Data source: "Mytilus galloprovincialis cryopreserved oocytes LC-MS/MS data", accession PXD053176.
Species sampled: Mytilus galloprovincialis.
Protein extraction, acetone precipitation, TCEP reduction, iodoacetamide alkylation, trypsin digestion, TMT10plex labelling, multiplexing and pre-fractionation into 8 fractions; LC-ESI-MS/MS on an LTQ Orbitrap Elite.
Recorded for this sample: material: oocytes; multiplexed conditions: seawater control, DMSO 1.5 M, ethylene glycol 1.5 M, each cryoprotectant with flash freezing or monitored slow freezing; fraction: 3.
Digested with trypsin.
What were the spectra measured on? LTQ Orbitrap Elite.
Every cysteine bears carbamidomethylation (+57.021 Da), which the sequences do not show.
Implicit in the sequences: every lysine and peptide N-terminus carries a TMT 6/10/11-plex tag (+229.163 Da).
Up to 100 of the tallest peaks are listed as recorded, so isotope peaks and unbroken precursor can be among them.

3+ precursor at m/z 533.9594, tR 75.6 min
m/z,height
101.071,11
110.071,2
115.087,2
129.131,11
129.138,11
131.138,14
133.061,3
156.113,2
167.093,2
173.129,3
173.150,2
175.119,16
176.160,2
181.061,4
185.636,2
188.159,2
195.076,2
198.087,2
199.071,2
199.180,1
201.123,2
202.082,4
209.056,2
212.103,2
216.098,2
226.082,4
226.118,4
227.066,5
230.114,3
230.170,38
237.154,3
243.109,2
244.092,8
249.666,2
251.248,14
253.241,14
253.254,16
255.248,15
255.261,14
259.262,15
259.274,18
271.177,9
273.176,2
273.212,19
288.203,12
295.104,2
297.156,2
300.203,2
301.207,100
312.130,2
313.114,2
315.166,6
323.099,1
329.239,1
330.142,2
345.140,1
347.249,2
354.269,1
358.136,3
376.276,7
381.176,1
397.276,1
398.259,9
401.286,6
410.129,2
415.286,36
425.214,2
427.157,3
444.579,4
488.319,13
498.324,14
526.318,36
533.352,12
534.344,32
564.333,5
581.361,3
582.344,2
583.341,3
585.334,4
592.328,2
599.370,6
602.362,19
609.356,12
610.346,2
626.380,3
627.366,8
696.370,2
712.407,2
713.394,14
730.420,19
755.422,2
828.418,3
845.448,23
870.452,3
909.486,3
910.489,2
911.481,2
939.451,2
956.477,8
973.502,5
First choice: APQTQDQNSIIR - 99%
Error: -1.0 ppm
Share of listed intensity explained: 63%
Cleavages seen: 11 of 11
Neutral mass: 1598.856 Da
Peak assignments: 301.207 -> b1; 230.170 -> whole tag; 526.318 -> b3; 845.448 -> y7; 602.362 -> y5; 730.420 -> y6; 273.212 -> a1; 175.119 -> y1; 131.138 -> reporter ion; 498.324 -> a3; 713.394 -> y6-NH3; 488.319 -> y4; 288.203 -> y2; 609.356 -> b4-H2O; 129.131 -> reporter ion; 129.138 -> reporter ion; 101.071 -> immonium Q; 398.259 -> b2; 271.177 -> y2-NH3; 627.366 -> b4; 244.092 -> internal QD; 956.477 -> y8-NH3; 599.370 -> a4; 315.166 -> internal NSI; 401.286 -> y3; 973.502 -> y8; 585.334 -> y5-NH3; 226.118 -> internal PQ; 202.082 -> internal NS; 870.452 -> b6; 358.136 -> internal DQN; 828.418 -> y7-NH3; 173.129 -> internal SI-CO; 230.114 -> internal QT; 243.109 -> internal QN; 297.156 -> internal NSI-H2O; 212.103 -> internal QT-H2O; 330.142 -> internal QNS; 755.422 -> b5; 312.130 -> internal QNS-H2O; 712.407 -> y6-H2O; 201.123 -> internal SI; 216.098 -> internal QD-CO; 345.140 -> internal TQD